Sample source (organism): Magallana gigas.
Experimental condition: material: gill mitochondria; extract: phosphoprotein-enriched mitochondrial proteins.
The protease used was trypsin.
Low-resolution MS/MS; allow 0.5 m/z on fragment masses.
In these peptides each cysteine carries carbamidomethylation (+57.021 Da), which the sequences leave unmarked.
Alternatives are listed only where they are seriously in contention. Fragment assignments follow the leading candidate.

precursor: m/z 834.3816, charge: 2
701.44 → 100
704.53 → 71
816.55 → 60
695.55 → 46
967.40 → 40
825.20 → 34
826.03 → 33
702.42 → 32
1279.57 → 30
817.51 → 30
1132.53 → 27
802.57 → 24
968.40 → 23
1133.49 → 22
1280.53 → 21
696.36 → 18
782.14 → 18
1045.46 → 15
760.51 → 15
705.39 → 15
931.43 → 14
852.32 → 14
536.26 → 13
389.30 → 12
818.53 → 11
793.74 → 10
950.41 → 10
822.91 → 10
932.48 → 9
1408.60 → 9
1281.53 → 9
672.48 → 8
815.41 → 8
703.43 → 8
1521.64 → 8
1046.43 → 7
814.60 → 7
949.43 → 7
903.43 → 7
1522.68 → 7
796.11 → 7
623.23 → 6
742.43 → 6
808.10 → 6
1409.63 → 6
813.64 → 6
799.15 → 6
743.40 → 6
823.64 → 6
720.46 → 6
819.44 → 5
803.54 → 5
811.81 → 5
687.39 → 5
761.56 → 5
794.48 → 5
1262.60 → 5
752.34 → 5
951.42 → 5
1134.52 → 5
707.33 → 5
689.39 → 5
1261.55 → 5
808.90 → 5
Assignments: 701.44: y6 | 816.55: y7 | 931.43: y8 | 1045.46: y9 | 1132.53: y10 | 704.53: y12++ | 536.26: b4 | 623.23: b5 | 852.32: b7 | 967.40: b8 | 1408.60: b12 | 1521.64: b13 | 695.55: y12-H2O++ | 720.46: b6-NH3 | 949.43: b8-H2O | 950.41: b8-NH3 | 389.30: y3 or b3 | 1279.57: y11 or b11 | 825.20: parent-H2O++ | 702.42: y6 13C | 817.51: y7 13C | 932.48: y8 13C | 951.42: b8-NH3 13C | 968.40: b8 13C | 1409.63: b12 13C | 1522.68: b13 13C
Sequences that fit:
* FLQM[Oxidation]SNDDPSQELK - firm
Monoisotopic mass: 1666.7509 Da; Intensity explained: 64%; Bond coverage: 8 of 13; Precursor neutral mass: 1666.749 Da